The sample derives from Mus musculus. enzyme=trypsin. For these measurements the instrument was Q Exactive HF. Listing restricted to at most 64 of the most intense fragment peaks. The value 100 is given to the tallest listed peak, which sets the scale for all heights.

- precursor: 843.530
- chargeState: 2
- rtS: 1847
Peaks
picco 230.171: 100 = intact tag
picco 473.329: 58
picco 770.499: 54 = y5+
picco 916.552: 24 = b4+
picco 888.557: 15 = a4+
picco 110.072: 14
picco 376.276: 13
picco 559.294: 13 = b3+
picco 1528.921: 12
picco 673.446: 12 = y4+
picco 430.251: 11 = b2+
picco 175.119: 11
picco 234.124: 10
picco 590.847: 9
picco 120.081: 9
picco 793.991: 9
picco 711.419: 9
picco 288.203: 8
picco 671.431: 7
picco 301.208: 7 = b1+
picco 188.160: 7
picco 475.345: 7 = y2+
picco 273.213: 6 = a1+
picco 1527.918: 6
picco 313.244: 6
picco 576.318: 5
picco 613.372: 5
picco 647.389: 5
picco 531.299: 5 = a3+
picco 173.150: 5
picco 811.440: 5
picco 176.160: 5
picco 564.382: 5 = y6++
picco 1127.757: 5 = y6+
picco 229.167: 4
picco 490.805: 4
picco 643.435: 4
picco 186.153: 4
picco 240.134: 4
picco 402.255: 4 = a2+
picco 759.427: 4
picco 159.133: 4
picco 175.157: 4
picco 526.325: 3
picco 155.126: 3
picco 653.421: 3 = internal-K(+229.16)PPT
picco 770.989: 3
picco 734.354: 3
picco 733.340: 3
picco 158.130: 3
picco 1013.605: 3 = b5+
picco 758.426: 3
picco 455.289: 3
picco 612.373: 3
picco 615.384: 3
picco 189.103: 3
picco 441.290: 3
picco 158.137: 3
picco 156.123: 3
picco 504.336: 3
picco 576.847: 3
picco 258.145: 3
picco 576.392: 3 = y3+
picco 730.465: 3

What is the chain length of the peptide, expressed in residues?
Residue count: 9.

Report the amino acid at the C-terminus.
V (valine).

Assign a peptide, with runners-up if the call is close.
(+229.16)-AEEK(+229.16)PPTK(+229.16)V
Certainty: very strong

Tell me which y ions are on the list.
y2, y3, y4, y5 and y6.